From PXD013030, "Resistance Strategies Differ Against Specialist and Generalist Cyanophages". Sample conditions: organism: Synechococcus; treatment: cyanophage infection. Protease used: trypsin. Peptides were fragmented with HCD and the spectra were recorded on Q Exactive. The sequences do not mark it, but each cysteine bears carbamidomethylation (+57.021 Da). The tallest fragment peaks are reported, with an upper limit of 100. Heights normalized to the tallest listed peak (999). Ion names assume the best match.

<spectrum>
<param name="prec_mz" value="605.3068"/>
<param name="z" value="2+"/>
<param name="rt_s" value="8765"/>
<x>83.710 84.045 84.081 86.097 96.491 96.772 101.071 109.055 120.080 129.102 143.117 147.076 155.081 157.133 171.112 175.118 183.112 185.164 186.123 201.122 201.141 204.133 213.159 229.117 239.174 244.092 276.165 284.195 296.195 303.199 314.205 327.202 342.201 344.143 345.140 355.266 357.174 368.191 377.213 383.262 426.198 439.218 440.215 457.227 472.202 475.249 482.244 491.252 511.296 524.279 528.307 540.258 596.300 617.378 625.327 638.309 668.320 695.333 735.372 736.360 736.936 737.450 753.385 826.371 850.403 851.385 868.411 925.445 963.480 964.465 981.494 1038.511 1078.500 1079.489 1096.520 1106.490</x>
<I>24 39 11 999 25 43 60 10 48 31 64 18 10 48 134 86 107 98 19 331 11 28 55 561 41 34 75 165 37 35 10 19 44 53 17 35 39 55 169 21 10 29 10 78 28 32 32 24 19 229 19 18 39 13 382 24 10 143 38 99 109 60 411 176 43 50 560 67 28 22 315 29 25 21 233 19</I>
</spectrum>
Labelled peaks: y1 at 175.118; y2 at 276.165; y3 at 377.213; y4 at 524.279; y5 at 625.327; y6 at 753.385; y7 at 868.411; y8 at 981.494; y8 2+ at 491.252; y9 at 1096.520; b2 at 229.117; b3 at 342.201; b4 at 457.227; y6-H2O at 735.372; y6-NH3 at 736.360; y6-H2O 2+ at 368.191; y7-H2O at 850.403; y7-NH3 at 851.385; y7-NH3 2+ at 426.198; y8-H2O at 963.480; y8-NH3 at 964.465; y8-H2O 2+ at 482.244; y9-NH3 at 1079.489; b4-H2O at 439.218; b6-H2O at 668.320; a2 at 201.122; a3 at 314.205; parent-H2O 2+ at 596.300; DQ internal at 244.092; DLD internal at 344.143; DQT internal at 345.140; LDQ internal at 357.174; DLDQ internal at 472.202; immonium Q-NH3 at 84.045; immonium L/I at 86.097; immonium Q at 101.071; immonium F at 120.080
Candidate peptides:
  LDLDQTFTTR	99%
Modifications: none
Calculated mass: 1208.6037 Da
Precursor mass error: -3.9 ppm
Matched intensity: 74%
Backbone bonds with an ion: 9 of 9
Precursor neutral mass: 1208.599 Da